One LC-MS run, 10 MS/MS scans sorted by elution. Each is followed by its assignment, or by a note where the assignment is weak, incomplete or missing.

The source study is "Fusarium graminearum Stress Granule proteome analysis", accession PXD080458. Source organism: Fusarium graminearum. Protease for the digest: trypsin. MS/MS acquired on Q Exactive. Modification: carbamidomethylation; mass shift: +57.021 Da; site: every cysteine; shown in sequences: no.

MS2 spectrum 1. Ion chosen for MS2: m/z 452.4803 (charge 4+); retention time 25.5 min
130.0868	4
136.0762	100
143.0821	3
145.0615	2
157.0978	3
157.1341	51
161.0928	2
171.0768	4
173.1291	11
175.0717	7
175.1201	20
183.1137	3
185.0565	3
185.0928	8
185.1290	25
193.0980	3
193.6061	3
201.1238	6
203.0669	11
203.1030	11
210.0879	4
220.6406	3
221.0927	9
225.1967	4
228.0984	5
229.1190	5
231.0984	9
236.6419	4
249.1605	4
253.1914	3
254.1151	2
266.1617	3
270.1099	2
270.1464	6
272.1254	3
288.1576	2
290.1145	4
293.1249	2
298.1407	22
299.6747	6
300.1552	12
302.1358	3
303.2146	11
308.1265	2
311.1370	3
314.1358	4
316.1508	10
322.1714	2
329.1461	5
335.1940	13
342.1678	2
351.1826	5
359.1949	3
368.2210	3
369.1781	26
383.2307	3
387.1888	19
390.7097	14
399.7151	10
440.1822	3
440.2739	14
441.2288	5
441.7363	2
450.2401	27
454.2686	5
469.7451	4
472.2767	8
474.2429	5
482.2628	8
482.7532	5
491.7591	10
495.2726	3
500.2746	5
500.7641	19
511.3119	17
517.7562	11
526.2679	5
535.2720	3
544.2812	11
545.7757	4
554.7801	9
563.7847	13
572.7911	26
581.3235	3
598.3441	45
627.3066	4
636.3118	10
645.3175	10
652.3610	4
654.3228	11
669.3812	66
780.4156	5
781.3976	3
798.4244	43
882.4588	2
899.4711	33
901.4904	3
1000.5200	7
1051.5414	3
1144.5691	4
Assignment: ALDSIYGSTTEASAHKR (confident, 99%)
Order not fixed by the main ion series: A1-L2
Peak annotations: 175.12 (y1), 303.21 (y2), 440.27 (y3), 220.64 (y3^2+), 511.31 (y4), 598.34 (y5), 299.67 (y5^2+), 669.38 (y6), 335.19 (y6^2+), 798.42 (y7), 399.72 (y7^2+), 899.47 (y8), 450.24 (y8^2+), 1000.52 (y9), 500.76 (y9^2+), 544.28 (y10^2+), 1144.57 (y11), 572.79 (y11^2+), 654.32 (y12^2+), 474.24 (y13^3+), 185.13 (b2), 300.16 (b3), 387.19 (b4), 500.27 (b5), 652.36 (y6-NH3), 780.42 (y7-H2O), 781.40 (y7-NH3), 390.71 (y7-H2O^2+), 491.76 (y9-H2O^2+), 535.27 (y10-H2O^2+), 563.78 (y11-H2O^2+), 369.18 (b4-H2O), 482.26 (b5-H2O), 157.13 (a2), 359.19 (a4), 472.28 (a5), 145.06 (GS internal), 173.13 (SI-CO internal), 175.07 (DS-CO internal), 183.11 (SI-H2O internal), 185.06 (DS-H2O internal), 185.09 (TT-H2O internal), 193.10 (YG-CO internal), 201.12 (SI internal), 203.07 (DS internal), 203.10 (TT internal), 221.09 (YG internal), 229.12 (LD internal), 231.10 (TE internal), 266.16 (HK internal), 290.11 (YGS-H2O internal), 298.14 (LDS-H2O internal), 302.14 (TEA internal), 308.13 (YGS internal), 316.15 (LDS internal), 136.08 (imm. Y)

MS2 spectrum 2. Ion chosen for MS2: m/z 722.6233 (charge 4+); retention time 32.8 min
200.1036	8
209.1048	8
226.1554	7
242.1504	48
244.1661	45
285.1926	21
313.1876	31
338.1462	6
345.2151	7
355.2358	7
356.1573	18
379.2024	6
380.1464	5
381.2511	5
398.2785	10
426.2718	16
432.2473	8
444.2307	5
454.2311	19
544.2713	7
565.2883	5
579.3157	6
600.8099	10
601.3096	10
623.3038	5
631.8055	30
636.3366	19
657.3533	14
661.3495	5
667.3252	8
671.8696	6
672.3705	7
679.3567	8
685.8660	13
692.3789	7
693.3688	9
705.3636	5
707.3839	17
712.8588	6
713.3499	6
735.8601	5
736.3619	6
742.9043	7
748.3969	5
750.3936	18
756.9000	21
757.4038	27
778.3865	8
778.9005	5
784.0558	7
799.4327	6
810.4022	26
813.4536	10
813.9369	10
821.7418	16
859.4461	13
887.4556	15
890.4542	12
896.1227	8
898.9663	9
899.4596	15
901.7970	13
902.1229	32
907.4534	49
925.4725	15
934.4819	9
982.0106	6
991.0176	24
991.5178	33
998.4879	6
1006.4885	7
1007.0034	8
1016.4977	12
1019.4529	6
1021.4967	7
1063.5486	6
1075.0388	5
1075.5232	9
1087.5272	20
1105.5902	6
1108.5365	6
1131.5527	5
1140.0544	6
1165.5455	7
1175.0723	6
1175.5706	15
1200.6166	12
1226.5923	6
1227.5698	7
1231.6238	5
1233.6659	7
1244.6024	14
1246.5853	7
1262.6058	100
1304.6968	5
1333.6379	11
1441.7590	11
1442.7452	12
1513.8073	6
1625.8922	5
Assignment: LAGALIAEHGKDIQHAPGSNPSSGFSTPK (confident, 99%)
Order not fixed by the main ion series: A7-E8, G10-Q14, P28-K29
Peak annotations: 244.17 (y2), 345.22 (y3), 432.25 (y4), 579.32 (y5), 636.34 (y6), 810.40 (y8), 907.45 (y9), 454.23 (y9^2+), 1021.50 (y10), 1108.54 (y11), 1165.55 (y12), 1262.61 (y13), 631.81 (y13^2+), 1333.64 (y14), 667.33 (y14^2+), 735.86 (y15^2+), 1006.49 (y20^2+), 1075.04 (y21^2+), 1175.07 (y23^2+), 1231.62 (y24^2+), 901.80 (y27^3+), 925.47 (y28^3+), 242.15 (b3), 313.19 (b4), 426.27 (b5), 1625.89 (b16), 813.45 (b16^2+), 991.02 (b20^2+), 693.37 (b21^3+), 226.16 (y2-H2O), 705.36 (y7-H2O), 1244.60 (y13-H2O), 982.01 (b20-H2O^2+), 285.19 (a4), 398.28 (a5), 200.10 (AGA internal), 209.10 (HA internal), 338.15 (AEH internal), 355.24 (GALI internal), 356.16 (PGSN internal), 736.36 (y15^2+ isotope), 991.52 (b20^2+ isotope), 1175.57 (y23^2+ isotope)

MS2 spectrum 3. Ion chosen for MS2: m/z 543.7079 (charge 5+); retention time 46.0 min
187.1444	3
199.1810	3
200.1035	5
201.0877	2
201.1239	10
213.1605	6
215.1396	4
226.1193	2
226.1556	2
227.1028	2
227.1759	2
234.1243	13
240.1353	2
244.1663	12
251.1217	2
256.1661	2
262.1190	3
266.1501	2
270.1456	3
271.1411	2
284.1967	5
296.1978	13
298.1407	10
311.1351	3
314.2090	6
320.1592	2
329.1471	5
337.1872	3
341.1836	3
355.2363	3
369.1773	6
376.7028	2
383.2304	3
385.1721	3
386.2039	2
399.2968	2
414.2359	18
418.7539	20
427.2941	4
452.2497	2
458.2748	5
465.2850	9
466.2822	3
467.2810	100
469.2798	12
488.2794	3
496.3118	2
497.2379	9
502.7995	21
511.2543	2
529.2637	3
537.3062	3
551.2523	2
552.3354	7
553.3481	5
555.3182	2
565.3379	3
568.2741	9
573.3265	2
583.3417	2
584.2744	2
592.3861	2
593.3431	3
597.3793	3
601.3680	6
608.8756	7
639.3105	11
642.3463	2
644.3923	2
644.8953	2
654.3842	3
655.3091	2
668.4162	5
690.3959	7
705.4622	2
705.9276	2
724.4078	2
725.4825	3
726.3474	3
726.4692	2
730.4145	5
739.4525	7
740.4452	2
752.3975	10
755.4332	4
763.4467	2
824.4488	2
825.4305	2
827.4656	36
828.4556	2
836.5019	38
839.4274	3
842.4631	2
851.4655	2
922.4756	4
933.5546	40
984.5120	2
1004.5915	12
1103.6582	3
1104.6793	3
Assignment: VTLLSSATSPAEAQAALVAPPAAKPQPK (confident, 99%)
Source protein: BAR domain-containing protein (FUG_LOCUS511941, A0A679NUG2) | Position in protein: 102-129 | Taxon: Gibberella zeae | Order not fixed by the main ion series: V1-T2, S5-A15, P25-Q26, P27-K28
Peak annotations: 244.17 (y2), 469.28 (y4), 597.38 (y5), 668.42 (y6), 739.45 (y7), 836.50 (y8), 418.75 (y8^2+), 933.55 (y9), 467.28 (y9^2+), 1004.59 (y10), 502.80 (y10^2+), 1103.66 (y11), 552.34 (y11^2+), 608.88 (y12^2+), 644.39 (y13^2+), 201.12 (b2), 314.21 (b3), 427.29 (b4), 226.16 (y2-H2O), 452.25 (y4-NH3), 296.20 (b3-H2O), 496.31 (b5-H2O), 583.34 (b6-H2O), 654.38 (b7-H2O), 755.43 (b8-H2O), 842.46 (b9-H2O), 399.30 (a4), 187.14 (TL-CO internal), 199.18 (LL-CO internal), 200.10 (AQ internal), 201.09 (AE internal), 213.16 (LV internal), 215.14 (TL internal), 226.12 (PQ internal), 227.18 (LL internal), 240.14 (PAA internal), 256.17 (AAL internal), 266.15 (APP internal), 271.14 (AQA internal), 284.20 (ALV internal), 298.14 (PAE internal), 311.14 (EAQ-H2O internal), 329.15 (EAQ internal), 337.19 (APPA internal), 355.24 (AALV internal), 369.18 (PAEA internal), 385.17 (SPAE internal), 465.29 (PPAAK internal), 497.24 (PAEAQ internal), 568.27 (PAEAQA internal), 593.34 (PAAKPQ internal), 644.90 (y13^2+ isotope)

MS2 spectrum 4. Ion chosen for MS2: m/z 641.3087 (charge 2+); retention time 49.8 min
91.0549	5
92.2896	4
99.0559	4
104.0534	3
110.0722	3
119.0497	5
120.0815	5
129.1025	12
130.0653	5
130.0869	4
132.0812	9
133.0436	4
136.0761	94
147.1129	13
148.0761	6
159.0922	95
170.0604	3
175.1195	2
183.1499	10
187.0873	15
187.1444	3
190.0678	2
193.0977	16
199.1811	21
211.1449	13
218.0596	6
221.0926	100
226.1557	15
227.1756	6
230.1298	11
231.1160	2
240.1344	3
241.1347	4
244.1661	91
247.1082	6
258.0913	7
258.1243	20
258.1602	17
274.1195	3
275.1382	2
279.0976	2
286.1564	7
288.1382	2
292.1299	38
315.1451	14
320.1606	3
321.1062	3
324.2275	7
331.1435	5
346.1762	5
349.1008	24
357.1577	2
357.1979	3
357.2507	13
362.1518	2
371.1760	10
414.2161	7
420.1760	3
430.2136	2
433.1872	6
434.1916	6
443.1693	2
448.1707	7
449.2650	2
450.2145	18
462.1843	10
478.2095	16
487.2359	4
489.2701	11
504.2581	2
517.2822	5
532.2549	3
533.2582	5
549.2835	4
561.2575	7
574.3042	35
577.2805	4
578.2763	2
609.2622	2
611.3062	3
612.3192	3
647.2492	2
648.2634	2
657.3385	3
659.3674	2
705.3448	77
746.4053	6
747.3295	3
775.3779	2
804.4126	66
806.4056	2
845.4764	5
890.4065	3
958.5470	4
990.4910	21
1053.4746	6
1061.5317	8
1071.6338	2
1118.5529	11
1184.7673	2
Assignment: YGAWVMGCLPK (confident, 99%)
Source protein: NADH:ubiquinone oxidoreductase 30kDa subunit domain-containing protein (FUG_LOCUS306178, A0A2H3H451) | Position in protein: 82-92 | Taxon: Gibberella zeae | Order not fixed by the main ion series: none
Peak annotations: 147.11 (y1), 244.17 (y2), 357.25 (y3), 517.28 (y4), 574.30 (y5), 705.34 (y6), 804.41 (y7), 990.49 (y8), 1061.53 (y9), 1118.55 (y10), 221.09 (b2), 292.13 (b3), 478.21 (b4), 577.28 (b5), 129.10 (y1-H2O), 130.09 (y1-NH3), 226.16 (y2-H2O), 487.24 (y8-NH3^2+), 274.12 (b3-H2O), 747.33 (b7-H2O), 193.10 (a2), 450.21 (a4), 549.28 (a5), 218.06 (GC internal), 230.13 (AW-CO internal), 231.12 (VM internal), 258.12 (AW internal), 258.16 (WV-CO internal), 286.16 (WV internal), 288.14 (VMG internal), 315.15 (GAW internal), 331.14 (GCL internal), 349.10 (MGC internal), 371.18 (CLP internal), 414.22 (GAWV internal), 448.17 (VMGC internal), 462.18 (MGCL internal), 104.05 (imm. M), 133.04 (imm. C(cam)), 136.08 (imm. Y), 159.09 (imm. W)
Likely interfering peptide: PLIIVSGLPTSGK (2+), giving 211.14 (b2), 324.23 (b3), 489.27 (y5), 746.41 (y8), 845.48 (y9)

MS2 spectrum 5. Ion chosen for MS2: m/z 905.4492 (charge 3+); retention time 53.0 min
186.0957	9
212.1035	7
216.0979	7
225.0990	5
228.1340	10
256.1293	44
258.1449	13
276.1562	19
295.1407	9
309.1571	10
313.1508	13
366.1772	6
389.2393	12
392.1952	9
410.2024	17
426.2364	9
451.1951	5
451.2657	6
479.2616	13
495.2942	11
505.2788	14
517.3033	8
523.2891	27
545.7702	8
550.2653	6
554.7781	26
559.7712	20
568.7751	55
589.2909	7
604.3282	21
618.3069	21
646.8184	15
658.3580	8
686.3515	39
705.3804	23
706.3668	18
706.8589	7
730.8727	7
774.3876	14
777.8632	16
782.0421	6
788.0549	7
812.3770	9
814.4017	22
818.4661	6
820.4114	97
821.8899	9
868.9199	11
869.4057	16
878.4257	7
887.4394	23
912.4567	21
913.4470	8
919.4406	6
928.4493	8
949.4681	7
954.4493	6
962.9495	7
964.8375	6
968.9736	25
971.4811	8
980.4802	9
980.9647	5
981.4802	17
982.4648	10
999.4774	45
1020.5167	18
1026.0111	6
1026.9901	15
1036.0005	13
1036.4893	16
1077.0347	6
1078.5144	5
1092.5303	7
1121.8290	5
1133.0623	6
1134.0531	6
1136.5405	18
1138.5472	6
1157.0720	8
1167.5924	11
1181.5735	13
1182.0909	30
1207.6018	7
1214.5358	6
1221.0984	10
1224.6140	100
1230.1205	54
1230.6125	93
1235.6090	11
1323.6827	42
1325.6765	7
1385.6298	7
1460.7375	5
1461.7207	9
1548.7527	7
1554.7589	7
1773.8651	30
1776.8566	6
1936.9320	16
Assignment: [+42.0106]-AAAPPNTIYPESHVGFDSITSQIEK (confident, 99%)
Source protein: Septin-type G domain-containing protein (FUG_LOCUS355997, A0A2H3FXA9) | Position in protein: 2-26 | Taxon: Gibberella zeae | Order not fixed by the main ion series: A1-A3, N6-I8, P10-S12, D17-S18, E24-K25
Peak annotations: 276.16 (y2), 389.24 (y3), 517.30 (y4), 604.33 (y5), 705.38 (y6), 818.47 (y7), 1020.52 (y9), 1167.59 (y10), 1224.61 (y11), 1323.68 (y12), 1460.74 (y13), 730.87 (y13^2+), 1773.87 (y16), 887.44 (y16^2+), 1936.93 (y17), 968.97 (y17^2+), 1133.06 (y20^2+), 1181.57 (y21^2+), 1230.12 (y22^2+), 820.41 (y22^3+), 256.13 (b3), 774.39 (b15^2+), 258.14 (y2-H2O), 1207.60 (y11-NH3), 878.43 (y16-H2O^2+), 1221.10 (y22-H2O^2+), 228.13 (a3), 295.14 (PNT-H2O internal), 309.16 (PPN internal), 313.15 (PNT internal), 410.20 (PPNT internal), 426.24 (PNTI internal), 451.20 (PESH internal), 523.29 (PPNTI internal), 550.27 (PESHV internal), 686.35 (PPNTIY internal), 1230.61 (y22^2+ isotope)

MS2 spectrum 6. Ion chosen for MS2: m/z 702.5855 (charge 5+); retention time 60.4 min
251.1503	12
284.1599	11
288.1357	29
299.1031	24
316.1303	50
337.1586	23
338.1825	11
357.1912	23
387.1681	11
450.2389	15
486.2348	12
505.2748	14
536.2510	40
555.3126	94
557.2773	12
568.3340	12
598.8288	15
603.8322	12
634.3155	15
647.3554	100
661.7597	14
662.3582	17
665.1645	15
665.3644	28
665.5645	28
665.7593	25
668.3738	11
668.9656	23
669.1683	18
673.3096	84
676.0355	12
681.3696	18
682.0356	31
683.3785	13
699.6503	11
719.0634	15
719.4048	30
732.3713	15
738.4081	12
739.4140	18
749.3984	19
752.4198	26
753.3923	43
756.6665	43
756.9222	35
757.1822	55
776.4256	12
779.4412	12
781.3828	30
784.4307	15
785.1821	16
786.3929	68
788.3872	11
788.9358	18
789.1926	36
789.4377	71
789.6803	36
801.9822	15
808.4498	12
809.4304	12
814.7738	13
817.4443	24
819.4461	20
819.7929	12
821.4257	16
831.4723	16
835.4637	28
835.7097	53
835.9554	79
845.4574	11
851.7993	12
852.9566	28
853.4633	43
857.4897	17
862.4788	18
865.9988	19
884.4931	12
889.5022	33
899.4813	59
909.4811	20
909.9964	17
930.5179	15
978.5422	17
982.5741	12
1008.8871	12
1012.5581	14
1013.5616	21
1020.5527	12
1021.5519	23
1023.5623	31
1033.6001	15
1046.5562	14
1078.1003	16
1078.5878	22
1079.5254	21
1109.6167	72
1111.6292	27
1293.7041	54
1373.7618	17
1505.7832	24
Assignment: GIWEAGTKPISTIISHLAKPDPSPLLIHCTAGK (confident, 99%)
Source protein: Tyrosine specific protein phosphatases domain-containing protein (FUG_LOCUS251629, A0A2H3GW77) | Position in protein: 126-158 | Taxon: Gibberella zeae | Order not fixed by the main ion series: G1-W3, G6-K8, P9-I10, S11-I13, S15-L17, P20-D21, C29-K33
Peak annotations: 536.25 (y5), 673.31 (y6), 337.16 (y6^2+), 786.39 (y7), 899.48 (y8), 450.24 (y8^2+), 1012.56 (y9), 1109.62 (y10), 555.31 (y10^2+), 598.83 (y11^2+), 1293.70 (y12), 647.36 (y12^2+), 1505.78 (y14), 753.39 (y14^2+), 817.44 (y15^2+), 852.96 (y16^2+), 1021.55 (y19^2+), 681.37 (y19^3+), 1078.10 (y20^2+), 719.06 (y20^3+), 819.45 (y23^3+), 889.50 (y25^3+), 357.19 (b3), 486.23 (b4), 557.28 (b5), 739.41 (b21^3+), 338.18 (ISH internal), 387.17 (WEA internal), 853.46 (y16^2+ isotope)

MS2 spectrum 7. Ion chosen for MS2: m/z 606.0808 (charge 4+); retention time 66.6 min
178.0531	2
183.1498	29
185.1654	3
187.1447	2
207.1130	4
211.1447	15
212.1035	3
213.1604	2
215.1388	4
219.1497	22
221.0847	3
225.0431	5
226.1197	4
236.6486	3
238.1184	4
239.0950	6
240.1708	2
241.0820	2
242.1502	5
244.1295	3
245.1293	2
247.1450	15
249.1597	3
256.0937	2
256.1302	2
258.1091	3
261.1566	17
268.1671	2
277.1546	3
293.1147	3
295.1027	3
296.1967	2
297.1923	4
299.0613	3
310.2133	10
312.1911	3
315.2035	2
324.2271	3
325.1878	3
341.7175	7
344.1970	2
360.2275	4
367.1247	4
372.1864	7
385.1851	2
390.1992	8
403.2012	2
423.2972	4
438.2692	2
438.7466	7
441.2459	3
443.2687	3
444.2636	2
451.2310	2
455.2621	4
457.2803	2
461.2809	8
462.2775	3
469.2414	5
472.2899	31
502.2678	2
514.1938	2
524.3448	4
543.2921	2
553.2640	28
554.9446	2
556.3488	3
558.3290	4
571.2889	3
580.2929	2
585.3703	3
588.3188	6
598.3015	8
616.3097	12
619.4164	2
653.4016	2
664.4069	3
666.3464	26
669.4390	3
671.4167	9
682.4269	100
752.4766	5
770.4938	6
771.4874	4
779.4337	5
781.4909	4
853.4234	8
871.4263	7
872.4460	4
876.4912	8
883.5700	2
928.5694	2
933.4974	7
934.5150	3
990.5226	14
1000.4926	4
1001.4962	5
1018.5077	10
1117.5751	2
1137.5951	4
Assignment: FVLTPIVIQEGSFGGPIIYENK (confident, 99%)
Source protein: Brix domain-containing protein (FUG_LOCUS72809, A0A4U9EJ94) | Position in protein: 229-250 | Taxon: Gibberella zeae | Order not fixed by the main ion series: F1-V2, Q9-S12, N21-K22
Peak annotations: 261.16 (y2), 390.20 (y3), 553.26 (y4), 666.35 (y5), 779.43 (y6), 876.49 (y7), 438.75 (y7^2+), 933.50 (y8), 990.52 (y9), 1137.60 (y10), 247.15 (b2), 360.23 (b3), 461.28 (b4), 558.33 (b5), 671.42 (b6), 770.49 (b7), 883.57 (b8), 244.13 (y2-NH3), 372.19 (y3-H2O), 443.27 (b4-H2O), 653.40 (b6-H2O), 752.48 (b7-H2O), 219.15 (a2), 212.10 (GGP internal), 268.17 (GPI internal), 310.21 (PIV internal), 312.19 (LTP internal), 324.23 (PII internal), 325.19 (GGPI internal), 423.30 (PIVI internal)

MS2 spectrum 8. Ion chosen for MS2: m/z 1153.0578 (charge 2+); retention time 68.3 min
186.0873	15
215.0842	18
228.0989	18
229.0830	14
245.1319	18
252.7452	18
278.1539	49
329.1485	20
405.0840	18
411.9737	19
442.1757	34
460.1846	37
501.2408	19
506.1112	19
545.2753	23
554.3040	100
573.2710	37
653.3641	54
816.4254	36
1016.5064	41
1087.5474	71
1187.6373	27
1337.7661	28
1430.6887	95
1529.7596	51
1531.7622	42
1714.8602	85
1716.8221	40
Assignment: MTTGSIGQVEDVAEAYVYLMK (probable, 90%)
Order not fixed by the main ion series: M1-I6, G7-Q8, E10-V12, E14-A15, Y18-L19, M20-K21
Peak annotations: 278.15 (y2), 554.30 (y4), 653.36 (y5), 816.43 (y6), 1016.51 (y8), 1087.55 (y9), 1430.69 (y12), 1529.76 (y13), 1714.86 (y15), 215.08 (b2-H2O), 460.18 (b5-H2O), 573.27 (b6-H2O), 186.09 (GQ internal), 245.13 (LM internal)

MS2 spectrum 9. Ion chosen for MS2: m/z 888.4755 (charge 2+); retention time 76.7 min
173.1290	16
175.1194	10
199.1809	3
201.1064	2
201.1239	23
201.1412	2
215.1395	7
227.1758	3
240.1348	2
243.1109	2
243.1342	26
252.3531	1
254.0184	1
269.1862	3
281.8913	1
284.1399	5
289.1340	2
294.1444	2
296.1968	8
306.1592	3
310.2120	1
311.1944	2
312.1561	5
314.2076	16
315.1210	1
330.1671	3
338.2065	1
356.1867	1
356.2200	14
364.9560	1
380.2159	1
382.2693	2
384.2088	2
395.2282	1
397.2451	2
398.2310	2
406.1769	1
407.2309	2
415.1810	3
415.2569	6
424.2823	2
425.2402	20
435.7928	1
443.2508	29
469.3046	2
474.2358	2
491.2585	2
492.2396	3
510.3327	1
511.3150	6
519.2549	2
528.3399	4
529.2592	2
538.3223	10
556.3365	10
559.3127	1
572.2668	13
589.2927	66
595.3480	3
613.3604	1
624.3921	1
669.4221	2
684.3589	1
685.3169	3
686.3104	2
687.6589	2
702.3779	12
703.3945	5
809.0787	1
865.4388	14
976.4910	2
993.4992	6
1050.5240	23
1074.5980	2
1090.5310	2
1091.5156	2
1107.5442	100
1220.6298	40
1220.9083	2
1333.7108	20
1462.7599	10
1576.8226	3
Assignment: SILELLGGQYLPWMR (confident, 99%)
Source protein: AB hydrolase-1 domain-containing protein (FUG_LOCUS35217, A0A2H3FKL3) | Position in protein: 121-135 | Taxon: Gibberella zeae | Order not fixed by the main ion series: S1-I2
Peak annotations: 175.12 (y1), 306.16 (y2), 492.24 (y3), 589.29 (y4), 702.38 (y5), 865.44 (y6), 993.50 (y7), 1050.52 (y8), 1107.54 (y9), 1220.63 (y10), 1333.71 (y11), 1462.76 (y12), 201.12 (b2), 314.21 (b3), 443.25 (b4), 556.34 (b5), 669.42 (b6), 289.13 (y2-NH3), 572.27 (y4-NH3), 296.20 (b3-H2O), 425.24 (b4-H2O), 538.32 (b5-H2O), 173.13 (a2), 415.26 (a4), 528.34 (a5), 199.18 (IL-CO internal), 215.14 (LE-CO internal), 227.18 (IL internal), 243.11 (GGQ internal), 243.13 (LE internal), 284.14 (PW internal), 338.21 (ILE-H2O internal), 356.22 (ILE internal), 415.18 (PWM internal), 469.30 (ILEL internal)

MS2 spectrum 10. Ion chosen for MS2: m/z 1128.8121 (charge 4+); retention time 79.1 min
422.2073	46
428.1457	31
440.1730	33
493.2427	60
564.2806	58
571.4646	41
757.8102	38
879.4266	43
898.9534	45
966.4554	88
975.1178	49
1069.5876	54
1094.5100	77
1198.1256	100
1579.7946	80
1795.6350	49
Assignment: KLQINLVVEDEKISVADLEEEIQEFEDYVQSTDVAAM[+15.9949]QK (possible, 60%)
Peak annotations: 422.21 (y3), 493.24 (y4), 564.28 (y5), 879.43 (y8), 966.46 (y9), 1094.51 (y10), 1198.13 (b21^2+)